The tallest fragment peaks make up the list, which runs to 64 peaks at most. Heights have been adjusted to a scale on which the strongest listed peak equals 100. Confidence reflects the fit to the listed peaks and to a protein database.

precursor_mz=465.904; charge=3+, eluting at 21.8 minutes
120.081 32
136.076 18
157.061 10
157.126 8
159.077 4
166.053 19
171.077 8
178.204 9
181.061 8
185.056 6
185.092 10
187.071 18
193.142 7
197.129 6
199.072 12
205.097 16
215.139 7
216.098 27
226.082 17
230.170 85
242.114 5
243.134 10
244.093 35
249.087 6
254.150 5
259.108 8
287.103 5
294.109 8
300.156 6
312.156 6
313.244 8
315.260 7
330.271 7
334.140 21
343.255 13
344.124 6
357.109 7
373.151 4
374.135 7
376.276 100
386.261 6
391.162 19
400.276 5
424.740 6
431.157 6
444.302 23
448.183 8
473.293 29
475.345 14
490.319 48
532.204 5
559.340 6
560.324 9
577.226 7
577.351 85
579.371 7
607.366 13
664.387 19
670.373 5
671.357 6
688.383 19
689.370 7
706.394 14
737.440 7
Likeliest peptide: NEFGELESNK(tmt)
Chance of being right: 99%
Theoretical neutral mass: 1394.6881 Da
Backbone bonds with an ion: 8 of 9
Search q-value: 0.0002
Organism: Mus musculus
Measured neutral mass: 1394.690 Da
Identified fragments:
120.081 32 immonium F
136.076 18 ?
157.061 10 ?
157.126 8 ?
159.077 4 internal GE-CO
166.053 19 ?
171.077 8 ?
178.204 9 ?
181.061 8 ?
185.056 6 ?
185.092 10 ?
187.071 18 internal GE
193.142 7 ?
197.129 6 ?
199.072 12 ?
205.097 16 internal FG
215.139 7 internal EL-CO
216.098 27 a2+
226.082 17 b2-H2O+
230.170 85 whole tag
242.114 5 ?
243.134 10 internal EL
244.093 35 b2+
249.087 6 ?
254.150 5 ?
259.108 8 ?
287.103 5 ?
294.109 8 ?
300.156 6 internal GEL
312.156 6 ?
313.244 8 ?
315.260 7 ?
330.271 7 ?
334.140 21 internal EFG
343.255 13 ?
344.124 6 ?
357.109 7 ?
373.151 4 b3-H2O+
374.135 7 b3-NH3+
376.276 100 y1+
386.261 6 ?
391.162 19 b3+
400.276 5 ?
424.740 6 ?
431.157 6 b4-NH3+
444.302 23 ?
448.183 8 b4+
473.293 29 y2-NH3+
475.345 14 ?
490.319 48 y2+
532.204 5 ?
559.340 6 y3-H2O+
560.324 9 y3-NH3+
577.226 7 b5+
577.351 85 y3+
579.371 7 ?
607.366 13 ?
664.387 19 ?
670.373 5 ?
671.357 6 ?
688.383 19 y4-H2O+
689.370 7 y4-NH3+
706.394 14 y4+
737.440 7 ?

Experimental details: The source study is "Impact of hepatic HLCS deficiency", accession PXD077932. Taxon: Mus musculus. The sample: run type: fraction series; material: liver; genotype: Hlcs floxed; time: 24 h fasted; tmt mix: eGFP-injected control and iCre-injected Hlcs liver knockout; fraction: 1. Protein digestion was performed with trypsin. Instrument = Orbitrap Fusion Lumos; fragmentation = HCD.